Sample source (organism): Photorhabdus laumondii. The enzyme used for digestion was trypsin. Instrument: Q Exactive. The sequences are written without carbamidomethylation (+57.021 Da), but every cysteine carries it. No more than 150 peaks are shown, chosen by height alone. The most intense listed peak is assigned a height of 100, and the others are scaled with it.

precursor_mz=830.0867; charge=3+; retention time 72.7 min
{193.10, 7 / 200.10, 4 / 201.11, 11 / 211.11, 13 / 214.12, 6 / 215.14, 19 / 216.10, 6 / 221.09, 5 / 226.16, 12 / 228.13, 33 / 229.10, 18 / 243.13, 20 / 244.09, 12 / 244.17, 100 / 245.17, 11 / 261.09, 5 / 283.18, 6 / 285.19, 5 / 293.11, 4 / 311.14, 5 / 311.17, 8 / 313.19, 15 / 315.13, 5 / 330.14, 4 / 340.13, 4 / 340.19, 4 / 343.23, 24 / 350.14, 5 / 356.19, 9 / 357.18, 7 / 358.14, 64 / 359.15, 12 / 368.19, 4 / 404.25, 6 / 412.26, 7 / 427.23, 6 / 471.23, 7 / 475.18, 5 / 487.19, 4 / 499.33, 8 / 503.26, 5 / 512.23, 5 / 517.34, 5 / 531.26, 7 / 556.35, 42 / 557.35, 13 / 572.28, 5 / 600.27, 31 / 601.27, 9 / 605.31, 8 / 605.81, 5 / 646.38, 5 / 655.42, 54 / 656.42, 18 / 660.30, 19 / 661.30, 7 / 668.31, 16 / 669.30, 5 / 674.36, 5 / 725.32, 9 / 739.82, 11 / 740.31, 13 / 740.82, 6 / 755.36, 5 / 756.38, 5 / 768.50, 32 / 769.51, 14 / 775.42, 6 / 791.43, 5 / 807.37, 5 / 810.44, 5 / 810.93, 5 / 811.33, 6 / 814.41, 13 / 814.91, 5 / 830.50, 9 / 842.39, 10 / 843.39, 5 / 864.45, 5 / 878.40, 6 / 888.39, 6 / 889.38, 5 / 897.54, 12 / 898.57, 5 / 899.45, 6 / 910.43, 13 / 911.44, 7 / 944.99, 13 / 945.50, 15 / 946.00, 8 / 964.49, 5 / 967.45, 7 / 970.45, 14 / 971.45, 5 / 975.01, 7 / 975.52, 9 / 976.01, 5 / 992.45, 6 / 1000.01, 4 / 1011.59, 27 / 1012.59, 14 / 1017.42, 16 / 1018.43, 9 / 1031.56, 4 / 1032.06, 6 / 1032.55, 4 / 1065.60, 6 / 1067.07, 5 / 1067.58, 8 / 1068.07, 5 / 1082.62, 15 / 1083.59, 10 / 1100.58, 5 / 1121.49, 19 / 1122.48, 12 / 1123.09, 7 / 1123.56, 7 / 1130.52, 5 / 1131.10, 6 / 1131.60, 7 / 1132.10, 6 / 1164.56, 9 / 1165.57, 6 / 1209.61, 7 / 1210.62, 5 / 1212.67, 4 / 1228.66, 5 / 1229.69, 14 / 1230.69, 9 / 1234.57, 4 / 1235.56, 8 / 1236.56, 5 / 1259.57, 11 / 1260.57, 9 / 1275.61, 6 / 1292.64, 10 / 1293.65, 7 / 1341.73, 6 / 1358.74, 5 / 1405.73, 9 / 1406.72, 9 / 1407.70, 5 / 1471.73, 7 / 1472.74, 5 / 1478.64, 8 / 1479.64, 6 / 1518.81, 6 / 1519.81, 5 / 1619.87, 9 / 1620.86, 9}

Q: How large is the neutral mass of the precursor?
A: By the relation M = (m/z − 1.00728) × 3, M is 2487.238 Da.

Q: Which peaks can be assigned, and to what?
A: 244.17 [y2], 343.23 [y3], 499.33 [y5], 556.35 [y6], 655.42 [y7], 768.50 [y8], 897.54 [y9], 1011.59 [y10], 1082.62 [y11], 1229.69 [y12], 1358.74 [y13], 944.99 [y19^2+], 1123.56 [y22^2+], 243.13 [b2], 340.19 [b3], 471.23 [b4], 600.27 [b5], 910.43 [b9], 967.45 [b10], 1130.52 [b11], 1259.57 [b12], 226.16 [y2-H2O], 1065.60 [y11-NH3], 1212.67 [y12-NH3], 215.14 [a2], 572.28 [a5], 193.10 [int GY-CO], 201.11 [int PM-CO], 214.12 [int GGV], 216.10 [int NE-CO], 221.09 [int GY], 229.10 [int PM], 244.09 [int NE], 261.09 [int ME], 293.11 [int YE], 311.17 [int PGGV], 313.19 [int VGGV], 315.13 [int ANE], 340.13 [int EPM-H2O], 350.14 [int GYE], 357.18 [int NEI], 358.14 [int EPM], 368.19 [int PGGVG], 487.19 [int EPME], 531.26 [int PGGVGY], 245.17 [y2 iso1], 359.15 [int EPM iso1], 557.35 [y6 iso1], 601.27 [b5 iso1], 656.42 [y7 iso1], 769.51 [y8 iso1], 911.44 [b9 iso1], 945.50 [y19^2+ iso1], 946.00 [y19^2+ iso2], 1012.59 [y10 iso1], 1230.69 [y12 iso1], 1260.57 [b12 iso1]

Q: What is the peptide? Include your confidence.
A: IEPMEPGGVGYEFANEIVGGVVPK, probability 0.99

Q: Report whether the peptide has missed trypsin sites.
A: No.

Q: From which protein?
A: Elongation factor G (fusA, Q7N9B2), residues 521 to 544.